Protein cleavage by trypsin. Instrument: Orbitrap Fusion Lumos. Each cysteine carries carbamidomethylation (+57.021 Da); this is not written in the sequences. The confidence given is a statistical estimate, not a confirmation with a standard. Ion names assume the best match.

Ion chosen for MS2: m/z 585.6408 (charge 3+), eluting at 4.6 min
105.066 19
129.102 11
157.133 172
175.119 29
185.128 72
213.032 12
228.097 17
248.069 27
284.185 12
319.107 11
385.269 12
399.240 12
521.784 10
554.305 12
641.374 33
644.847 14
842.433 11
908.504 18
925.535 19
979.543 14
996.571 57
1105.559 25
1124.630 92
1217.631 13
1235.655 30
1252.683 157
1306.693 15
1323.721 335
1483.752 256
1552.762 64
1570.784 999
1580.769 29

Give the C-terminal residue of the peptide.
Arginine, written R.

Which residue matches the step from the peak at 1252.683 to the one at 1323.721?
The residue matching the gap of 71.038 is alanine (A), residue mass 71.037.

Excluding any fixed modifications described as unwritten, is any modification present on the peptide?
No reportable modification.

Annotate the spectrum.
y1 at 175.119; y5 at 641.374; y6^2+ at 399.240; y7 at 925.535; y8 at 996.571; y9 at 1124.630; y10 at 1252.683; y11 at 1323.721; y12 at 1483.752; y13 at 1570.784; y14^2+ at 842.433; b2 at 185.128; y7-NH3 at 908.504; y8-NH3 at 979.543; y9-NH3^2+ at 554.305; y10-NH3 at 1235.655; y11-NH3 at 1306.693; y13-H2O at 1552.762; a2 at 157.133; int SC at 248.069; int SCA at 319.107

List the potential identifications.
ALSCAQQAQRPQLQR
Estimated confidence: 99%
Close rivals: -